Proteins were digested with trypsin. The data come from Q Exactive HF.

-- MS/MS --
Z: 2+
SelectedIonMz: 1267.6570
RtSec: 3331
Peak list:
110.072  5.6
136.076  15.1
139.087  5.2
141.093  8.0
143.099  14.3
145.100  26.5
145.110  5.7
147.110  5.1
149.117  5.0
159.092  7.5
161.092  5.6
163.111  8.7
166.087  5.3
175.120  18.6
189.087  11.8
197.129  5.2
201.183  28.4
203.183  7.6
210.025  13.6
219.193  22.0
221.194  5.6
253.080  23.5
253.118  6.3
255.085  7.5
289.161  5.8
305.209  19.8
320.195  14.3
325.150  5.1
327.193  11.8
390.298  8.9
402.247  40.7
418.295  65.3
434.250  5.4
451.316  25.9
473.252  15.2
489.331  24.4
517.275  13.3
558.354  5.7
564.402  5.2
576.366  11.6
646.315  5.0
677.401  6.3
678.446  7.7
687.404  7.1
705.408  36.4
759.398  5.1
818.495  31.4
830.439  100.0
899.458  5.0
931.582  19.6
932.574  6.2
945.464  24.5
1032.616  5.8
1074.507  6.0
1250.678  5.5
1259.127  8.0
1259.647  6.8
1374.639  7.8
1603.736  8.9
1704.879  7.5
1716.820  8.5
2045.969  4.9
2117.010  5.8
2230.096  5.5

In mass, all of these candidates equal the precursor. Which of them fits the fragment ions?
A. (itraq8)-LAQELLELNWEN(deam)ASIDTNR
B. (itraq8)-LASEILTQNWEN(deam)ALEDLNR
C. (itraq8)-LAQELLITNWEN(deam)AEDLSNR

(itraq8)-LASEILTQNWEN(deam)ALEDLNR, choice B. Ion matches (b and y): 6 for A, 22 for B and 6 for C.

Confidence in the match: very strong, 99%
Marked peaks: 159.092 immonium W; 175.120 y1; 289.161 y2; 390.298 a1; 402.247 y3; 418.295 b1; 489.331 b2; 517.275 y4; 558.354 b3-H2O; 576.366 b3; 646.315 y5; 687.404 b4-H2O; 705.408 b4; 759.398 y6; 818.495 b5; 830.439 y7; 931.582 b6; 945.464 y8; 1032.616 b7; 1074.507 y9; 1259.127 precursor-NH3^2; 1374.639 y11; 1603.736 y13; 1704.879 b12; 1716.820 y14; 2045.969 y17; 2117.010 y18